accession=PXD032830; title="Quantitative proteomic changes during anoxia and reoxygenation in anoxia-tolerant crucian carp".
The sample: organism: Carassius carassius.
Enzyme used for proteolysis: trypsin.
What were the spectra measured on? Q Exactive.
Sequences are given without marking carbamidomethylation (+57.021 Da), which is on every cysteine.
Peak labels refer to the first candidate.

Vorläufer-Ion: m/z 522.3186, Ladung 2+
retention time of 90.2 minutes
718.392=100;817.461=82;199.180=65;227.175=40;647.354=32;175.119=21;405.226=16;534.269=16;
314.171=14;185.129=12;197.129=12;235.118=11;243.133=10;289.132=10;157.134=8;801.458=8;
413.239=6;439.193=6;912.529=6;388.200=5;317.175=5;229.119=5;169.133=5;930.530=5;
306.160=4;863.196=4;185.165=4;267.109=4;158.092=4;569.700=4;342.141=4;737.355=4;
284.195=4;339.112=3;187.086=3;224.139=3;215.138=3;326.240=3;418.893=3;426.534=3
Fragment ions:
- y1+ +R, 175.119
- y2+ +M, 306.160
- y3+ +V, 405.226
- y4+ +E, 534.269
- y5+ +I, 647.354
- y6+ +A, 718.392
- y7+ +V, 817.461
- y8+ +L, 930.530
- b2+ +LL, 227.175
- b3+ +V, 326.240
- y1-NH3+, 158.092
- y2-NH3+, 289.132
- y3-NH3+, 388.200
- y8-H2O+, 912.529
- a2+, 199.180
- AI-CO internal, 157.134
- AI internal, 185.129
- IE-CO internal, 215.138
- EV internal, 229.119
- IE internal, 243.133
- LVA internal, 284.195
- AIE internal, 314.171
- VAIE internal, 413.239
Interpretation: LLVAIEVMR (very strong, 99%)
PTMs: none | Cleavages seen: 8 of 8